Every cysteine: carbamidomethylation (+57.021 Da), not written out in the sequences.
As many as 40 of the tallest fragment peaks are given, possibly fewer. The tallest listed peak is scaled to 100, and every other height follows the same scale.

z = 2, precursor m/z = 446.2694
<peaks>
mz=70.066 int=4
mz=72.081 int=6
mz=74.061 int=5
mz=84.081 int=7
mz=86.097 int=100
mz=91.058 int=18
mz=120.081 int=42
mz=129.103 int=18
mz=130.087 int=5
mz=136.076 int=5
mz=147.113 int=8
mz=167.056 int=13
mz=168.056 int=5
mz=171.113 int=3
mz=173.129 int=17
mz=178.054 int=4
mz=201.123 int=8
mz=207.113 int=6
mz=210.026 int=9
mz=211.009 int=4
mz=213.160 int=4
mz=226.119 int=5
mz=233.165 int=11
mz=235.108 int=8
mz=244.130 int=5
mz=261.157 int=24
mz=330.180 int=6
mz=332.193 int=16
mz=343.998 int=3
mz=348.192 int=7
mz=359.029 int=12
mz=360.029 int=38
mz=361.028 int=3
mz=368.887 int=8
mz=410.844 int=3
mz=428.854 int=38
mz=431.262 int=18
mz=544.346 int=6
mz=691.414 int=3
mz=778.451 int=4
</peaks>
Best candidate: LSFIVANK, 0.99
PTMs: none
Elemental formula: C42H70N10O11
Calculated monoisotopic mass: 890.5226 Da
Error: +1.9 ppm
Bonds covered: 7 of 7
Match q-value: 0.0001
Organism: Saccharomyces cerevisiae
Measured neutral mass: 890.524 Da
Assignments: 72.08 [imm. V], 84.08 [imm. K-NH3], 86.10 [imm. L/I], 120.08 [imm. F], 129.10 [y1-H2O], 130.09 [y1-NH3], 147.11 [y1], 171.11 [int(VA)], 173.13 [a2], 201.12 [b2], 207.11 [int(SF-CO)], 213.16 [int(IV)], 235.11 [int(SF)], 244.13 [y2-NH3], 261.16 [y2], 330.18 [b3-H2O], 332.19 [y3], 348.19 [b3], 431.26 [y4], 544.35 [y5], 691.41 [y6], 778.45 [y7]

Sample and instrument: Derived from Saccharomyces cerevisiae. Sample details: strain: BY4741; material: anti-HA immunoprecipitate of cell lysate; genotype: rub1 deletion expressing HA-tagged P. falciparum NEDD8; treatment: anti-HA immunoprecipitation; medium: YPD; extract: in-gel tryptic digest. Digestion protease: trypsin. Acquired on Q Exactive HF with HCD.